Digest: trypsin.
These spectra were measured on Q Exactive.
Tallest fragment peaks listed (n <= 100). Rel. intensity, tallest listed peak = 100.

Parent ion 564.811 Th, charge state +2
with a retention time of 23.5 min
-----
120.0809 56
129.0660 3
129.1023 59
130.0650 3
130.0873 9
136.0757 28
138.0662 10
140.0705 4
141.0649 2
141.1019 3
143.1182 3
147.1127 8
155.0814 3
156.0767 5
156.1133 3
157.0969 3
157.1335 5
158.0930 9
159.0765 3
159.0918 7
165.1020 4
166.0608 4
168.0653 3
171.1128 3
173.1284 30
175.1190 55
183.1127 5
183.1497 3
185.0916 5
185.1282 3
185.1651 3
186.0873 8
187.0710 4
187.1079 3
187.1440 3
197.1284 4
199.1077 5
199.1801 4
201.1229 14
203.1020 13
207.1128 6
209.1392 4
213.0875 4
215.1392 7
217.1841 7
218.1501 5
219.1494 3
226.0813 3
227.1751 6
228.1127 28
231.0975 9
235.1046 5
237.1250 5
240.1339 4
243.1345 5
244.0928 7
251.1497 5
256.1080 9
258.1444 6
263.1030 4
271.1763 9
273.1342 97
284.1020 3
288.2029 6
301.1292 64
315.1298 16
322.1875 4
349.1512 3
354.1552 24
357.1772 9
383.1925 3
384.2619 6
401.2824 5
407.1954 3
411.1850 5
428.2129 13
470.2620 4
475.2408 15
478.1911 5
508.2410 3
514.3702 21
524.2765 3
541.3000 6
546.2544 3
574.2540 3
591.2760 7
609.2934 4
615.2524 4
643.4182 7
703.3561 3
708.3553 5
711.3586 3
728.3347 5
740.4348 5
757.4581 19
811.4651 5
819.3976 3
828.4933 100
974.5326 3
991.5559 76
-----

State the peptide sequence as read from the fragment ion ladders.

Precursor m/z = 564.811, charge = 2+, neutral mass = 1127.607 Da.

y ions, from the C-terminus, starting at water plus a proton (19.018):
y1 175.1190: +156.1012 = R
y2 288.2029: +113.0839 = L/I
y3 401.2824: +113.0795 = L/I
y4 514.3702: +113.0878 = L/I
y5 643.4182: +129.0480 = E
y6 757.4581: +114.0399 = N
y7 828.4933: +71.0352 = A
y8 991.5559: +163.0626 = Y
MH+ exceeds the last y ion by 137.06, corresponding to H

The b-ion series, read from the N-terminus, with a start of 1.007 (one proton):
b2 301.1292: +300.1219 = a gap that could be H + Y, or N + W
b? 615.2524: +314.1232 = a gap that could be Q + W
b? 728.3347: +113.0823 = L/I
Spacing between the final b ion and MH+ minus water: 382.27 = residues not identified by this step

The sequence assigned to this spectrum is HYANELLLR, and its computed mass is 1127.609 Da. The ladders do not distinguish L from I.

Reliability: 99%
Identified fragments: y1 175.1190; y2 288.2029; y3 401.2824; y4 514.3702; y5 643.4182; y6 757.4581; y7 828.4933; y8 991.5559; b2 301.1292; b5 615.2524; b6 728.3347; y1-NH3 158.0930; y2-NH3 271.1763; y3-NH3 384.2619; y6-NH3 740.4348; y7-NH3 811.4651; y8-NH3 974.5326; b3-H2O 354.1552; a2 273.1342; internal-AN 186.0873; internal-LL-CO 199.1801; internal-EL-CO 215.1392; internal-NE-H2O 226.0813; internal-LL 227.1751; internal-EL 243.1345; internal-NE 244.0928; internal-ANE 315.1298; internal-YAN 349.1512; internal-NEL 357.1772; internal-ANEL 428.2129; internal-NELL 470.2620; internal-YANE 478.1911; imm(Y) 136.0757